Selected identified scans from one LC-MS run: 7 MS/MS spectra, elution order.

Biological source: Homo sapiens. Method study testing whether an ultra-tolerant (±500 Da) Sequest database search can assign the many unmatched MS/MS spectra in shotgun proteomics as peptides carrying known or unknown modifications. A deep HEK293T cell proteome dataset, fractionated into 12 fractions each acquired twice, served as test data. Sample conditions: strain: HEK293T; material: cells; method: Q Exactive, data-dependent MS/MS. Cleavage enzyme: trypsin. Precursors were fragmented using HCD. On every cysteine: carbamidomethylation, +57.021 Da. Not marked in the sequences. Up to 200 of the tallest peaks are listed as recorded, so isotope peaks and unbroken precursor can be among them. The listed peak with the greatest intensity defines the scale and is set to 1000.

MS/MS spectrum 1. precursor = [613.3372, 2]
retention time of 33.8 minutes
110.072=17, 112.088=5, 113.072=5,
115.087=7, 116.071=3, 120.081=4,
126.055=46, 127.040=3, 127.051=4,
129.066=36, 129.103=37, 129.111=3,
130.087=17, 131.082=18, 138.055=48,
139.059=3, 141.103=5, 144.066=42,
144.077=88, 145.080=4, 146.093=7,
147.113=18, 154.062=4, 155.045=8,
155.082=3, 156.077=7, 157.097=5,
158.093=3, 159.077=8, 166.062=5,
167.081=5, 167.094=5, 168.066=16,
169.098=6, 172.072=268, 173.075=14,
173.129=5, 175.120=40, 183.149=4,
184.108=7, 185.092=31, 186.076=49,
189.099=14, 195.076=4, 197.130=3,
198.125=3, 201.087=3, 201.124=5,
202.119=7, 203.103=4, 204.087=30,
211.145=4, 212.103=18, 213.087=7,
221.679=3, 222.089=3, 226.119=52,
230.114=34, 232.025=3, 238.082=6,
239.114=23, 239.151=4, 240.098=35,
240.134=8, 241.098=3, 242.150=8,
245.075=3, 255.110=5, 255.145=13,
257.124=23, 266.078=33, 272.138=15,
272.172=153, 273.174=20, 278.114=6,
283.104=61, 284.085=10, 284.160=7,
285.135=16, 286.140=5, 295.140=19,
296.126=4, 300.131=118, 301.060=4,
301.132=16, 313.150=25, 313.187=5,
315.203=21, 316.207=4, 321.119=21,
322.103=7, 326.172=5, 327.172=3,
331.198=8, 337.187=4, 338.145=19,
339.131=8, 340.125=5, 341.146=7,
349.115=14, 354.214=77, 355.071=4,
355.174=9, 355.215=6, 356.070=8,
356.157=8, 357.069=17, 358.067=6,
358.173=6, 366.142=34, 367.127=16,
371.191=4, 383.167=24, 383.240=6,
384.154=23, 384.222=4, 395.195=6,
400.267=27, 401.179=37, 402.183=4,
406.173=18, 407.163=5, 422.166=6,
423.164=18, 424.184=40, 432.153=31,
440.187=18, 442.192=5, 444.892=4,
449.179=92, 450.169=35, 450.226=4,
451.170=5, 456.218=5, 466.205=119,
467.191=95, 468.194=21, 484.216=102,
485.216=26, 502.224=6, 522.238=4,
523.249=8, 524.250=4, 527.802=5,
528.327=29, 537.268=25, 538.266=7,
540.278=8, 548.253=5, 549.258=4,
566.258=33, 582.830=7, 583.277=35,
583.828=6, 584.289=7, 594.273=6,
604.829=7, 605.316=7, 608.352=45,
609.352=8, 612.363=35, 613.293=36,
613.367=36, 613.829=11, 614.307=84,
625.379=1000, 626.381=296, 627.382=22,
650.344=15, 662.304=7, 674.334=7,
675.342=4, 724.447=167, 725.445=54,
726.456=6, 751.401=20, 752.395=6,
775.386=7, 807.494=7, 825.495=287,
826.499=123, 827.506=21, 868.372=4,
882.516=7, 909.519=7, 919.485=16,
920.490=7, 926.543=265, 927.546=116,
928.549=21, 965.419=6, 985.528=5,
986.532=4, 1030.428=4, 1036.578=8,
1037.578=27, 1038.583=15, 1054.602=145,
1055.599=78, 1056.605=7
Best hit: [Carbamyl]-QQTTVPQKPR
Confidence: very strong
Chemical formula: C51H88N18O17 | Precursor mass error: +1.9 ppm
Annotation: {"625.379": "y5", "626.381": "y5 13C", "825.495": "y7", "172.072": "b1", "926.543": "y8", "724.447": "y6", "272.172": "y2", "1054.602": "y9", "826.499": "y7 13C", "300.131": "b2", "927.546": "y8 13C", "484.216": "b4-H2O", "144.077": "a1", "1055.599": "y9 13C", "354.214": "y6-NH3 2+", "283.104": "b2-NH3", "725.445": "y6 13C", "226.119": "int PQ", "608.352": "y5-NH3", "175.120": "y1", "401.179": "b3", "230.114": "int QT", "185.092": "int TT-H2O", "528.327": "y4", "1037.578": "y9-NH3", "400.267": "y3", "485.216": "b4-H2O 13C", "383.167": "b3-H2O", "384.154": "b3-NH3", "627.382": "y5 13C2", "928.549": "y8 13C2", "827.506": "y7 13C2", "273.174": "y2 13C", "212.103": "int QT-H2O", "301.132": "b2 13C", "1038.583": "y9-NH3 13C", "272.138": "a2", "173.075": "b1 13C", "255.145": "y2-NH3", "609.352": "y5-NH3 13C", "202.119": "int QT-CO", "909.519": "y8-NH3", "1056.605": "y9 13C2", "604.829": "precursor-NH3 2+", "502.224": "b4", "383.240": "y3-NH3", "112.088": "immonium R-NH3", "173.129": "int TV-CO", "201.124": "int TV", "527.802": "y9 2+", "203.103": "int TT", "402.183": "b3 13C", "145.080": "a1 13C", "198.125": "int PQ-CO", "197.130": "int VP", "158.093": "y1-NH3"}

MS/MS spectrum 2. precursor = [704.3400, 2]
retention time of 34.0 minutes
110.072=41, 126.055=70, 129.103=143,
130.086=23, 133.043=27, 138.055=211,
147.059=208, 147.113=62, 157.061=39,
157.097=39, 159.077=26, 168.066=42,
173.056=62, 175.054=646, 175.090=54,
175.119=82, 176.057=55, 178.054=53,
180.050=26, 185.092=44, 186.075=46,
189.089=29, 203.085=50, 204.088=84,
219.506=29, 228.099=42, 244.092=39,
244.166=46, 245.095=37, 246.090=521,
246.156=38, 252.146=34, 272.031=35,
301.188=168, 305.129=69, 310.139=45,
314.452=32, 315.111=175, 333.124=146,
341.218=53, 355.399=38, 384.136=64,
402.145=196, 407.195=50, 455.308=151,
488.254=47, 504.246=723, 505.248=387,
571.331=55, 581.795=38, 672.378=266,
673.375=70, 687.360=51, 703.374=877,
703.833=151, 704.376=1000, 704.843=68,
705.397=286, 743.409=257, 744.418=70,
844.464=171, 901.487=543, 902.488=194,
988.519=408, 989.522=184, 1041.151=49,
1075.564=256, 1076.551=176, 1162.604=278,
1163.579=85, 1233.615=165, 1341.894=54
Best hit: [Carbamyl]-MASSSGTATNRPGK
Confidence: very strong
Chemical formula: C54H94N20O22S | Precursor mass error: +5.8 ppm
Annotation: {"175.054": "b1", "901.487": "y9", "246.090": "b2", "988.519": "y10", "672.378": "y6", "743.409": "y7", "147.059": "a1", "402.145": "b4-H2O", "902.488": "y9 13C", "989.522": "y10 13C", "315.111": "b3-H2O", "844.464": "y8", "301.188": "y3", "1233.615": "y13", "333.124": "b3", "129.103": "y1-H2O", "673.375": "y6 13C", "744.418": "y7 13C", "305.129": "a3", "147.113": "y1", "571.331": "y5", "176.057": "b1 13C", "581.795": "y12 2+", "159.077": "int AS", "130.086": "y1-NH3"}

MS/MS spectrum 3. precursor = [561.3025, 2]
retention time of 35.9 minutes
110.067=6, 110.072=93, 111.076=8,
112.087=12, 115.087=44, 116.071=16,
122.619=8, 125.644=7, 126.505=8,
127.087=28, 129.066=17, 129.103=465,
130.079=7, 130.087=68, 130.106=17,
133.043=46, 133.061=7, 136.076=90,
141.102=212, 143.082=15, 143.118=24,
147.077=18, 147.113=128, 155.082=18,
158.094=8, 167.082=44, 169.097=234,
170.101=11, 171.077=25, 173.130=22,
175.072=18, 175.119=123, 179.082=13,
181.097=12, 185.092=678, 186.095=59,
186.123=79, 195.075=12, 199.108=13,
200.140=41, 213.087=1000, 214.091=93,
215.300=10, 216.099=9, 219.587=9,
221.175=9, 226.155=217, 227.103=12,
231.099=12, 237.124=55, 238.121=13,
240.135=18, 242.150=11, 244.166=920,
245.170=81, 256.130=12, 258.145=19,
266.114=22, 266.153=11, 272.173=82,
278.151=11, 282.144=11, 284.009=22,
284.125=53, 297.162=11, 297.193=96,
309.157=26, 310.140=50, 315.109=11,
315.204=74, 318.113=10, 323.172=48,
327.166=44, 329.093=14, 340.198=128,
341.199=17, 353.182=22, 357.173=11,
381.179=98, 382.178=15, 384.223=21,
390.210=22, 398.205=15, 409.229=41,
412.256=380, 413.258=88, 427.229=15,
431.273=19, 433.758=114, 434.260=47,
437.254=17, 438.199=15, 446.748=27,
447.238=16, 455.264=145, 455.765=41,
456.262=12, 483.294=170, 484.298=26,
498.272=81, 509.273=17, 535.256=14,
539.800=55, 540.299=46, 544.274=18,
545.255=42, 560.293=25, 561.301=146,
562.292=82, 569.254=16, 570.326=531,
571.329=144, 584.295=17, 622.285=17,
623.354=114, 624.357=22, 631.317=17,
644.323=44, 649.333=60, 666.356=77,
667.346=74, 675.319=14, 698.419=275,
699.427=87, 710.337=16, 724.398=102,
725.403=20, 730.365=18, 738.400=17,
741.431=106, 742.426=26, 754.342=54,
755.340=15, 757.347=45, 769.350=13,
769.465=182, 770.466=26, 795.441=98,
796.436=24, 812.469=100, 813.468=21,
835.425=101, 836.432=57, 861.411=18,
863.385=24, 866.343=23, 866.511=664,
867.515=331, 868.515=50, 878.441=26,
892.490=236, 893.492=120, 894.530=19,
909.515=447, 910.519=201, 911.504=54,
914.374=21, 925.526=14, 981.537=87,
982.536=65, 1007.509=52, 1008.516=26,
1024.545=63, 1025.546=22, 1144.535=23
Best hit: PDPAK[Carbamyl]SAPAPK
Confidence: very strong
Chemical formula: C49H80N14O16 | Precursor mass error: +2.5 ppm
Annotation: {"213.087": "b2", "244.166": "y2", "185.092": "a2", "570.326": "y6", "129.103": "y1-H2O", "909.515": "y9", "412.256": "y4", "892.490": "y9-NH3", "169.097": "int PA", "226.155": "y2-H2O", "141.102": "int PA-CO", "910.519": "y9 13C", "483.294": "y5", "561.301": "precursor 2+", "455.264": "y9 2+", "571.329": "y6 13C", "340.198": "int PAK[Carbamyl]", "147.113": "y1", "893.492": "y9-NH3 13C", "741.431": "y7", "724.398": "y7-NH3", "812.469": "y8", "381.179": "b4", "795.441": "y8-NH3", "297.193": "y3-H2O", "214.091": "b2 13C", "413.258": "y4 13C", "245.170": "y2 13C", "498.272": "int PAK[Carbamyl]SA", "315.204": "y3", "130.087": "y1-NH3", "1024.545": "y10", "186.095": "a2 13C", "284.125": "int DPA", "1007.509": "y10-NH3", "310.140": "b3", "327.166": "int SAPA", "455.765": "y9 2+ 13C", "446.748": "y9-NH3 2+", "1008.516": "y10-NH3 13C", "484.298": "y5 13C", "878.441": "b9", "353.182": "a4", "1025.546": "y10 13C", "813.468": "y8 13C", "725.403": "y7-NH3 13C", "240.135": "int APA", "861.411": "b9-NH3", "130.106": "y1-H2O 13C", "341.199": "int PAK[Carbamyl] 13C", "622.285": "b6-NH3", "427.229": "int PAK[Carbamyl]S", "535.256": "b5-NH3", "238.121": "int SAP-H2O", "195.075": "b2-H2O", "256.130": "int SAP", "242.150": "y5 2+", "170.101": "int PA 13C", "282.144": "a3", "266.153": "int PAP"}

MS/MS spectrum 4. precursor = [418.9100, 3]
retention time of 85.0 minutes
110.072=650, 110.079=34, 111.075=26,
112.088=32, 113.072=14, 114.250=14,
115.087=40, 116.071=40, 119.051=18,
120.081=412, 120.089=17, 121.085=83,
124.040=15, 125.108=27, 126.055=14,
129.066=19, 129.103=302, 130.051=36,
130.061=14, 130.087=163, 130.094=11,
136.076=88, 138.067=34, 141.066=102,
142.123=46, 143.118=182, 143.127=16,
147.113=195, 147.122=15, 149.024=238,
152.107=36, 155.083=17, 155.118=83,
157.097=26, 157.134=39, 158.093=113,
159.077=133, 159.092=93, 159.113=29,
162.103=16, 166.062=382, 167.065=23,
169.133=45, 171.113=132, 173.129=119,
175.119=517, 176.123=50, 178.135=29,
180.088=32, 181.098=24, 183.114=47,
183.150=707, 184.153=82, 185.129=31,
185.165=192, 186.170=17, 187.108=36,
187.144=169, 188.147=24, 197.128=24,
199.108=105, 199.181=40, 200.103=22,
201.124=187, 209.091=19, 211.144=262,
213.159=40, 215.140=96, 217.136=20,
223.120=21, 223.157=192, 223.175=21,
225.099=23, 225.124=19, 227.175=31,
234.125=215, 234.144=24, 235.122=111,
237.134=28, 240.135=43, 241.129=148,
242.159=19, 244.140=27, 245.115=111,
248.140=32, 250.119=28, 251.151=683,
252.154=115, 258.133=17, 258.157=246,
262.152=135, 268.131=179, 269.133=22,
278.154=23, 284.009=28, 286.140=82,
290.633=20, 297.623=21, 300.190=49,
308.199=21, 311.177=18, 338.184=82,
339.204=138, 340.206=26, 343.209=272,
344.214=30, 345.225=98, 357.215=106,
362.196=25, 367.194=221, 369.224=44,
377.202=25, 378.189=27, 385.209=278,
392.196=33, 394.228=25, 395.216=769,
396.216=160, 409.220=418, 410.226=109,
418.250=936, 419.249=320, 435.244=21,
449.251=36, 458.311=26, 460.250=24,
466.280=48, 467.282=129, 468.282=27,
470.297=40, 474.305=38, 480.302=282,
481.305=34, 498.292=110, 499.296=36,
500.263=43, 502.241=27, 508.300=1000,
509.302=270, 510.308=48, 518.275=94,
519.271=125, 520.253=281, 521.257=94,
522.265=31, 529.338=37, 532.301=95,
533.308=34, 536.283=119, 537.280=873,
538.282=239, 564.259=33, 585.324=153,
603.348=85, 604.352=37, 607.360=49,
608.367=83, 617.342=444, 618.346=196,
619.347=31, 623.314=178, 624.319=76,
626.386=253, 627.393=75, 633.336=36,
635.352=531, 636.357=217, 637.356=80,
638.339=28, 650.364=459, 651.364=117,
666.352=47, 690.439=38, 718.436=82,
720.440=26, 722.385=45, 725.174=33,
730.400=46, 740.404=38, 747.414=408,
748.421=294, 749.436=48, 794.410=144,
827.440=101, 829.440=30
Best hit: TRHLPLQFSR
Confidence: strong
Chemical formula: C56H91N19O14 | Precursor mass error: +7.1 ppm
Annotation: {"508.300": "b4", "537.280": "y4", "395.216": "b3", "110.072": "immonium H", "175.119": "y1", "650.364": "y5", "409.220": "y3", "120.081": "immonium F", "747.414": "y6", "748.421": "y6 13C", "480.302": "a4", "520.253": "y4-NH3", "509.302": "b4 13C", "258.157": "b2", "538.282": "y4 13C", "396.216": "b3 13C", "241.129": "b2-NH3", "339.204": "int PLQ", "262.152": "y2", "519.271": "y4-H2O", "651.364": "y5 13C", "158.093": "y1-NH3", "410.226": "y3 13C", "521.257": "y4-NH3 13C", "121.085": "immonium F 13C", "718.436": "b6", "176.123": "y1 13C", "510.308": "b4 13C2", "690.439": "a6", "633.336": "y5-NH3", "481.305": "a4 13C", "392.196": "y3-NH3", "112.088": "immonium R-NH3", "378.189": "b3-NH3", "244.140": "y2-H2O", "111.075": "immonium H 13C", "340.206": "int PLQ 13C", "377.202": "b3-H2O"}

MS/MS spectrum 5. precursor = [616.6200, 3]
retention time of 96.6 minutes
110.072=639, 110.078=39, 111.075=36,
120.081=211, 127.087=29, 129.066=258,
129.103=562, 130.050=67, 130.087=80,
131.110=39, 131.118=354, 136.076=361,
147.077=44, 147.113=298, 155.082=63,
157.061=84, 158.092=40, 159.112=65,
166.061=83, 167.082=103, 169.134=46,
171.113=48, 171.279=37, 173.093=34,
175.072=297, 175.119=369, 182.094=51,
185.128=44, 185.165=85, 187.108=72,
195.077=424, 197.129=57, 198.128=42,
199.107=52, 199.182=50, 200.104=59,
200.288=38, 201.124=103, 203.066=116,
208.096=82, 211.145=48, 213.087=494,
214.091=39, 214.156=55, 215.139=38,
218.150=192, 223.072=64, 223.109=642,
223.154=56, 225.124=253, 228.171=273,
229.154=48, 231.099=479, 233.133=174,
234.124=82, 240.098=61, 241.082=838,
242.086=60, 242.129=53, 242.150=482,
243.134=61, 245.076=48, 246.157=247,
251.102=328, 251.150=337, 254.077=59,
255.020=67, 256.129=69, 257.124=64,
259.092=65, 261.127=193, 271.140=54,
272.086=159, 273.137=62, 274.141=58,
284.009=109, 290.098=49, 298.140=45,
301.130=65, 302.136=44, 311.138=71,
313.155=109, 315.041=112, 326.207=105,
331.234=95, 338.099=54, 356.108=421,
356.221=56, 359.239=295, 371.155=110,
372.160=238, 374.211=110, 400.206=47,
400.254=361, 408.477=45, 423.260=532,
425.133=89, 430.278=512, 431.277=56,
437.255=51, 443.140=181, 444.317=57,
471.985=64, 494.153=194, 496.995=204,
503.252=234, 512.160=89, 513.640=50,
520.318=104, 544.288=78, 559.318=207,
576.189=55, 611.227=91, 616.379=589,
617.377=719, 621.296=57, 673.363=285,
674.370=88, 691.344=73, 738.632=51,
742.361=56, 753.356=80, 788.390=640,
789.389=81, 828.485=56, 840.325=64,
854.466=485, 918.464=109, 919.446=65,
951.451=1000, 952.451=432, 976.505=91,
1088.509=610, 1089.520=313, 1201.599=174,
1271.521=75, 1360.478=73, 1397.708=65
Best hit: EEDSSVIHYDNEAIAR
Confidence: very strong
Chemical formula: C77H118N22O31 | Precursor mass error: +2.6 ppm
Annotation: {"951.451": "y8", "241.082": "b2-H2O", "788.390": "y7", "110.072": "immonium H", "1088.509": "y9", "430.278": "y4", "231.099": "a2", "952.451": "y8 13C", "356.108": "b3-H2O", "175.119": "y1", "136.076": "immonium Y", "1089.520": "y9 13C", "359.239": "y3", "673.363": "y6", "246.157": "y2", "559.318": "y5", "443.140": "b4-H2O", "1201.599": "y10", "272.086": "int DSS-H2O", "674.370": "y6 13C", "789.389": "y7 13C", "1271.521": "b11-H2O", "256.129": "int SSV-H2O", "259.092": "b2", "242.086": "b2-H2O 13C", "274.141": "int SSV", "290.098": "int DSS", "158.092": "y1-NH3", "111.075": "immonium H 13C"}

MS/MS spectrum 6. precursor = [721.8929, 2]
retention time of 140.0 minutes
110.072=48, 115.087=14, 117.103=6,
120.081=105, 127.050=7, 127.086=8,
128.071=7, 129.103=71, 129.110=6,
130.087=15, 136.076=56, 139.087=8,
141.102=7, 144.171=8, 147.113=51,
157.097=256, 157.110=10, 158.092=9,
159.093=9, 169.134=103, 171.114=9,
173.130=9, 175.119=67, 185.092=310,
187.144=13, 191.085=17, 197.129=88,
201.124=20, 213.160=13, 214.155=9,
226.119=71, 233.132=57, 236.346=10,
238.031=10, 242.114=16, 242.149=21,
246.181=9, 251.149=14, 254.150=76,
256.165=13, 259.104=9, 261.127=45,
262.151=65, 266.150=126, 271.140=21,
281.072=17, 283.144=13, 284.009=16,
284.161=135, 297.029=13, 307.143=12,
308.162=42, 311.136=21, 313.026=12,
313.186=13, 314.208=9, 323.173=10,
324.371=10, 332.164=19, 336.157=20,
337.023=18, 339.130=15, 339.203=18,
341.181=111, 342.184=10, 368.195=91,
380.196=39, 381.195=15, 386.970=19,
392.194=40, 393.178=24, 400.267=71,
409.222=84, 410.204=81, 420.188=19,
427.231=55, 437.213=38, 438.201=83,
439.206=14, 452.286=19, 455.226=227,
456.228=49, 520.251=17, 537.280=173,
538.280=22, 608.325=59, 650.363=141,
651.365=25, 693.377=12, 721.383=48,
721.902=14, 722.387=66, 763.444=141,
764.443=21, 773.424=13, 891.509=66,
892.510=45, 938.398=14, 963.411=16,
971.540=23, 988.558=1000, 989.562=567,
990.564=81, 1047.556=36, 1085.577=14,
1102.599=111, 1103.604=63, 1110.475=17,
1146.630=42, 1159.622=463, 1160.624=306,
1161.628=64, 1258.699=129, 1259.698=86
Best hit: SPVGNPQLIQFSR
Confidence: very strong
Chemical formula: C64H103N19O19 | Precursor mass error: +2.4 ppm
Annotation: {"988.558": "y8", "989.562": "y8 13C", "1159.622": "y10", "185.092": "b2", "1160.624": "y10 13C", "157.097": "a2", "455.226": "b5", "537.280": "y4", "763.444": "y6", "650.363": "y5", "284.161": "b3", "1258.699": "y11", "266.150": "b3-H2O", "1102.599": "y9", "341.181": "b4", "120.081": "immonium F", "169.134": "int PV-CO", "368.195": "int PVGN", "197.129": "int PV", "1259.698": "y11 13C", "409.222": "y3", "438.201": "b5-NH3", "990.564": "y8 13C2", "254.150": "int PVG", "226.119": "int PQ", "175.119": "y1", "891.509": "y7", "262.151": "y2", "1161.628": "y10 13C2", "1103.604": "y9 13C", "427.231": "a5", "456.228": "b5 13C", "892.510": "y7 13C", "392.194": "y3-NH3", "437.213": "b5-H2O", "651.365": "y5 13C", "971.540": "y8-NH3", "538.280": "y4 13C", "764.443": "y6 13C", "271.140": "int VGN", "242.149": "int QL", "452.286": "int PQLI", "339.203": "int PQL", "520.251": "y4-NH3", "1085.577": "y9-NH3", "439.206": "b5-NH3 13C", "313.186": "a4", "256.165": "a3", "323.173": "b4-H2O", "342.184": "b4 13C", "157.110": "y1-H2O", "214.155": "int QL-CO", "158.092": "y1-NH3"}

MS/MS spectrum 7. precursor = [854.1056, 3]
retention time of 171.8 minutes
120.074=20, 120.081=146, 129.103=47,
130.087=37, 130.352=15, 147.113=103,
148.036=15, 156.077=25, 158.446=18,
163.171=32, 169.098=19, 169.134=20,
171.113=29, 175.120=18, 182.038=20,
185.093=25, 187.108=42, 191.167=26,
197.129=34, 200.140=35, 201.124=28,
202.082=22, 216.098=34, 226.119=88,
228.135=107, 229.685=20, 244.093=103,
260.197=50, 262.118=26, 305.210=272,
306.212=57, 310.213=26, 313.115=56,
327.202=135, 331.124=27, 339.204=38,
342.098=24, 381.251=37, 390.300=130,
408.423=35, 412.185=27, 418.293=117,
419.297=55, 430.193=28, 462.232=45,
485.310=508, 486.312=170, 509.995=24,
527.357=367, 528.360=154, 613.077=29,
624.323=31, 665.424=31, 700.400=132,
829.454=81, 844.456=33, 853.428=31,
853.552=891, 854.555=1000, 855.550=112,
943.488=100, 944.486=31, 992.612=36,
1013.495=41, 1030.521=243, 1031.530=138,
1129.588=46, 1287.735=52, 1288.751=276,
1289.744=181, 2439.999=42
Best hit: LSFNPTLASVNESAVSNESQPQLK
Confidence: strong
Chemical formula: C110H178N30O40 | Precursor mass error: +5.2 ppm
Annotation: {"485.310": "y4", "1030.521": "y9", "486.312": "y4 13C", "120.081": "immonium F", "1031.530": "y9 13C", "700.400": "y6", "147.113": "y1", "943.488": "y8", "313.115": "int NES-H2O", "260.197": "y2", "129.103": "y1-H2O", "1129.588": "y10", "462.232": "b4", "1013.495": "y9-NH3", "339.204": "int PQL", "130.087": "y1-NH3", "844.456": "b8", "944.486": "y8 13C", "430.193": "int SVNE", "201.124": "b2", "331.124": "int NES"}